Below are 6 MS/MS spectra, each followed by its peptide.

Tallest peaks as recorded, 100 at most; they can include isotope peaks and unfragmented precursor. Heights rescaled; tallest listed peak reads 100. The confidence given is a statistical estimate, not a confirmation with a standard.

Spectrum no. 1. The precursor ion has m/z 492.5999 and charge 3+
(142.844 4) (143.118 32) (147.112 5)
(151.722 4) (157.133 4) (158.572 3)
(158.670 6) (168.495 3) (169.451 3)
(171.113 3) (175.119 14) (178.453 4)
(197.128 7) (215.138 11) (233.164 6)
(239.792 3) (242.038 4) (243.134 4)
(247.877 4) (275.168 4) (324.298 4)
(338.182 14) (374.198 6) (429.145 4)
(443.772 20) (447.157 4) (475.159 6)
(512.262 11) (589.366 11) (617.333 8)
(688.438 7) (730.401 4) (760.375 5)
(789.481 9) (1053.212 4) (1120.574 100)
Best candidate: ELLPALTDREYR (0.90)
Chemical formula: C65H106N18O21
Bonds covered: 5 of 11
Precursor neutral mass: 1474.778 Da
Fragment ions: 175.12 [y1 +R]; 338.18 [y2 +Y]; 512.26 [y8(2+)]; 1120.57 [y9 +P]; 374.20 [y9(3+)]; 617.33 [y10(2+) +L]; 243.13 [b2 +EL]; 215.14 [a2]

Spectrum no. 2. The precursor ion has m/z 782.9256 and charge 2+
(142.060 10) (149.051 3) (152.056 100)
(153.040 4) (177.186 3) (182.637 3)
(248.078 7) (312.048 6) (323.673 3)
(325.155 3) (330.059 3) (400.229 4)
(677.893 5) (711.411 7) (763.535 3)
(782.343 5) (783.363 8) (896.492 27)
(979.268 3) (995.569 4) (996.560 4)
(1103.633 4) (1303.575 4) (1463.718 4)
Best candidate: IDVNQVNAPTLPQR (0.90)
Chemical formula: C67H113N21O22
Bonds covered: 4 of 13
Precursor neutral mass: 1563.837 Da
Fragment ions: 400.23 [y3 +PQR]; 711.41 [y6 +PTL]; 896.49 [y8 +NA]; 995.57 [y9 +V]

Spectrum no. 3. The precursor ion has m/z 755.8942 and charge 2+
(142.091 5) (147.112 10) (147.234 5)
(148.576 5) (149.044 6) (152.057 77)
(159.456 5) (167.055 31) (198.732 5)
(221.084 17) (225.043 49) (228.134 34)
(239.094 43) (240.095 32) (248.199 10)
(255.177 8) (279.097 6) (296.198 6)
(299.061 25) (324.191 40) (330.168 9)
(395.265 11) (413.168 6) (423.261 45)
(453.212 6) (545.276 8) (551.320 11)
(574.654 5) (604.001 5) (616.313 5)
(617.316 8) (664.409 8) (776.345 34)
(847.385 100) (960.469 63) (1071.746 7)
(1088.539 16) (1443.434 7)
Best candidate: (pyro)-QLVVQLAC(cam)ANQQR (0.99)
Chemical formula: C63H107N21O20S
Bonds covered: 7 of 12
Precursor neutral mass: 1509.774 Da
Fragment ions: 545.28 [y4]; 616.31 [y5 +A]; 776.35 [y6 +C(cam)]; 847.39 [y7 +A]; 960.47 [y8 +L]; 1088.54 [y9 +Q]; 324.19 [b3 +(pyro)-QLV]; 423.26 [b4 +V]; 551.32 [b5 +Q]; 664.41 [b6 +L]; 296.20 [a3]; 395.27 [a4]; 228.13 [int VQ]

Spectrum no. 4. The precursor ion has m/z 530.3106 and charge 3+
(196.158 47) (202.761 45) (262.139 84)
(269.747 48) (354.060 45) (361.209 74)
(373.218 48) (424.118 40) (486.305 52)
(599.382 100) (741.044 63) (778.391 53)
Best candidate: (pyro)-QRGEGPAVLVLLPTR (0.90)
Chemical formula: C71H121N21O20
Bonds covered: 4 of 14
Precursor neutral mass: 1587.910 Da
Fragment ions: 373.22 [y3 +PTR]; 486.31 [y4 +L]; 599.38 [y5 +L]; 778.39 [b8]

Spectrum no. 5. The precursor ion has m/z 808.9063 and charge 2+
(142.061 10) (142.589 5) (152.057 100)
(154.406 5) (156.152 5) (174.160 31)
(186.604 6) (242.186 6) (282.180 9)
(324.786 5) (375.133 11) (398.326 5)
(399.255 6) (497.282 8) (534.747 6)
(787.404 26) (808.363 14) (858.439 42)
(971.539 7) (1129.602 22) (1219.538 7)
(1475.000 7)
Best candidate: MDQLGTIAPISNSNR (0.90)
Chemical formula: C66H113N21O24S
Bonds covered: 4 of 14
Precursor neutral mass: 1615.798 Da
Fragment ions: 787.40 [y7]; 858.44 [y8 +A]; 1129.60 [y11 +GTI]; 375.13 [b3 +MDQ]; 282.18 [int IAP]

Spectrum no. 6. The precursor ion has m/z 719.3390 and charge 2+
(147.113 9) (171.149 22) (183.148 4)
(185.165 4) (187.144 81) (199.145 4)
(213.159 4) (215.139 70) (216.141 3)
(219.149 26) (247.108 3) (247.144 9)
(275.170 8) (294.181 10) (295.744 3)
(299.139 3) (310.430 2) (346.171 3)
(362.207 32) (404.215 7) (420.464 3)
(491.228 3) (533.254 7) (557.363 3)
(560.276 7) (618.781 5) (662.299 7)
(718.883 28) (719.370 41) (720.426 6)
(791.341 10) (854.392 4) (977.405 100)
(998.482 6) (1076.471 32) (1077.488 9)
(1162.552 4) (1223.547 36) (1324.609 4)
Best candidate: TLFVGEEEEEGAK (0.99)
Chemical formula: C62H96N14O25
Bonds covered: 9 of 12
Precursor neutral mass: 1436.663 Da
Fragment ions: 147.11 [y1 +K]; 275.17 [y3 +GA]; 404.22 [y4 +E]; 533.25 [y5 +E]; 662.30 [y6 +E]; 791.34 [y7 +E]; 977.41 [y9 +GE]; 1076.47 [y10 +V]; 1223.55 [y11 +F]; 215.14 [b2 +TL]; 362.21 [b3 +F]; 187.14 [a2]; 219.15 [int FV-CO]; 247.14 [int FV]; 216.14 [b2 iso1]

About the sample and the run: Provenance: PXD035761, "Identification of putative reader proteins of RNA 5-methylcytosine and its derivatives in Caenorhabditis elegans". Taxon: Caenorhabditis elegans. For digestion, trypsin was used. The spectra were recorded on Q Exactive. The peak lists were processed by MaxQuant, which moves fragments of known charge to their 1+ m/z.